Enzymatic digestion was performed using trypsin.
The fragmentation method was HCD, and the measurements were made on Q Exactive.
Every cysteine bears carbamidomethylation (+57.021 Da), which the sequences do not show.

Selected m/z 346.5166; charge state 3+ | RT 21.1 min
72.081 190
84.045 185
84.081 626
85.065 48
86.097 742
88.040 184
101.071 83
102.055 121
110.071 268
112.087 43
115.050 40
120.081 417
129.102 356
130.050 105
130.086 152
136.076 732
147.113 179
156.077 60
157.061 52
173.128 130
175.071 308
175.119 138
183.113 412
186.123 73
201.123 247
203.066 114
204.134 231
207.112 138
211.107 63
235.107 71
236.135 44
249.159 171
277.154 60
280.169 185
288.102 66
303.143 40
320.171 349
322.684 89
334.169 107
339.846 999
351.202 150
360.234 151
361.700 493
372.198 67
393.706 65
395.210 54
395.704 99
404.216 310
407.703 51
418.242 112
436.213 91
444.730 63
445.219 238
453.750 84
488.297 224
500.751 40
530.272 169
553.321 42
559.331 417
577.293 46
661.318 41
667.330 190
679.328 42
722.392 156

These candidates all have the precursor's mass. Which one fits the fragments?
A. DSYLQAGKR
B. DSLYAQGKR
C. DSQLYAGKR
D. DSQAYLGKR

B, peptide DSLYAQGKR. A count of matched b and y ions gives 6 for A, 9 for B, 4 for C and 4 for D.

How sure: 99%
Ions assigned: {"imm L/I": 86.097, "imm Y": 136.076, "imm K-NH3": 84.081, "y_6++": 361.700, "y_5": 559.331, "a_2": 175.071, "y_4": 488.297, "imm Q-NH3": 84.045, "y_5++": 280.169, "a_1": 88.040, "y_6": 722.392, "y_3": 360.234, "y_1": 175.119, "b_2": 203.066, "y_7++": 418.242, "imm Q": 101.071, "y_4-NH3++": 236.135, "imm R-NH3": 112.087}